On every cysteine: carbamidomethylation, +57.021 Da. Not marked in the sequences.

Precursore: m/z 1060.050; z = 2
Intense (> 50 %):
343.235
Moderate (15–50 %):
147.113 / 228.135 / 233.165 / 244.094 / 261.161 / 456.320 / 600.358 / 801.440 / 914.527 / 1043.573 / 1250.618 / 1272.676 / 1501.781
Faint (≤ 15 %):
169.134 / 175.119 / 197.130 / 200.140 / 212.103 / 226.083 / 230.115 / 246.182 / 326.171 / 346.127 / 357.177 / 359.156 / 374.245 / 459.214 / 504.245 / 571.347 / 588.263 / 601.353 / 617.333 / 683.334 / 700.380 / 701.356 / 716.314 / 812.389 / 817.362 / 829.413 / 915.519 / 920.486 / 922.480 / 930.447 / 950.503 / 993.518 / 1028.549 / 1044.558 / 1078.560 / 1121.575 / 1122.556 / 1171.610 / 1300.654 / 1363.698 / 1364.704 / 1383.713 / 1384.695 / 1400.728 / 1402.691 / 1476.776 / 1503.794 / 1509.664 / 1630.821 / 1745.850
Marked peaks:
147.11: y1
169.13: internal PV-CO
197.13: internal PV
212.10: internal TQ-H2O
230.12: internal TQ
233.17: a2
246.18: y2
261.16: b2
326.17: internal DIP
343.24: y3
346.13: internal N(deam)ET
359.16: internal ETQ
374.25: b3
456.32: y4
459.21: internal LN(deam)ET
571.35: y5
701.36: b6-H2O
801.44: y7
829.41: b7-H2O
914.53: y8
1043.57: y9
1272.68: y11
1300.65: b11-H2O
1383.71: y12-NH3
1400.73: y12
1402.69: b12-NH3
1501.78: y13
1630.82: y14
1745.85: y15
Top candidate: LFLN(deam)ETQTQEITEDIPVK
Probability correct: 98%
Competing matches: -
PTMs: deamidation on N4; Calculated monoisotopic mass: 2118.0732 Da; Intensity explained: 61%; Bonds covered: 14 of 17; Source protein: Isoleucine--tRNA ligase, cytoplasmic (IARS1, P41252); Species: Homo sapiens; Observed mass: 2118.085 Da; Order taken from the database: L1-F2, T8-Q9, T12-E13

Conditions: The sample analysed here came from Homo sapiens. The sample: material: colon mucosa biopsy; clinical group: rheumatoid arthritis, gastrointestinal healthy; method: label-free LC-MS/MS, Q Exactive Plus, positive DDA. The proteins had been digested by trypsin. Fragmentation was done with HCD.